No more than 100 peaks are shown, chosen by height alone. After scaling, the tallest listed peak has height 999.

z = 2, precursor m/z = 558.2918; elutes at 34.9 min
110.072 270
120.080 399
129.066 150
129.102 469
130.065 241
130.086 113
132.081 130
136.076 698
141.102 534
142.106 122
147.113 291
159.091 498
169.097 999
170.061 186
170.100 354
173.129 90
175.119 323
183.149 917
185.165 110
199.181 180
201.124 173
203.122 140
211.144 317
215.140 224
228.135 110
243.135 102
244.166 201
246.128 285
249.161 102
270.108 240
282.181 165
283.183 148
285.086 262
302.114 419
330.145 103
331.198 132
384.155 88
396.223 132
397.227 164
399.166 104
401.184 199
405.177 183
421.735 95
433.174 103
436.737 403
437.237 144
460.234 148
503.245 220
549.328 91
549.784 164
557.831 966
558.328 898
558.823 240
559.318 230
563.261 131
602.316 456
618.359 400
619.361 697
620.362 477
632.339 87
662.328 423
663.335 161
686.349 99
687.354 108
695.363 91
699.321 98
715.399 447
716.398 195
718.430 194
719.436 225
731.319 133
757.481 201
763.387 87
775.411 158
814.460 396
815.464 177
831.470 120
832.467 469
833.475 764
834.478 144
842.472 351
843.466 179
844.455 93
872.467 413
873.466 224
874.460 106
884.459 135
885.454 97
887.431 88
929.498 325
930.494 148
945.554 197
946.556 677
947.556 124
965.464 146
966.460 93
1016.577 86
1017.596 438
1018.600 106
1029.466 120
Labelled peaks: 147.113 -> y_1 | 244.166 -> y_2 | 331.198 -> y_3 | 503.245 -> y_5 | 602.316 -> y_6 | 715.399 -> y_7 | 814.460 -> y_8 | 929.498 -> y_9 | 302.114 -> b_2 | 401.184 -> b_3 | 129.102 -> y_1-H2O | 130.086 -> y_1-NH3 | 159.091 -> imm. W | 716.398 -> y_7 isotope | 815.464 -> y_8 isotope | 930.494 -> y_9 isotope
First choice: WDVIVGDSPK
Conf.: very high
Next best: none close
Modifications: none
Theoretical neutral mass: 1114.5659 Da
Error: +2.8 ppm
Intensity explained: 18%
Backbone bonds with an ion: 8 of 9
Observed mass: 1114.569 Da

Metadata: Species sampled: Scophthalmus maximus. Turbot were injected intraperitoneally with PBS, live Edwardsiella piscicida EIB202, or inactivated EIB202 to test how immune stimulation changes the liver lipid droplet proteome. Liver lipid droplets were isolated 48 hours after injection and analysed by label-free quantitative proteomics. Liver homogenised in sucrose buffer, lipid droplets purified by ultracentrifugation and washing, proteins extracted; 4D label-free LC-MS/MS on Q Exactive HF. The sample: material: liver lipid droplets; time: 48 hours post-injection; treatment: PBS injection (control). Peptides were produced with trypsin as the protease. Instrument: Q Exactive HF; fragmentation: HCD.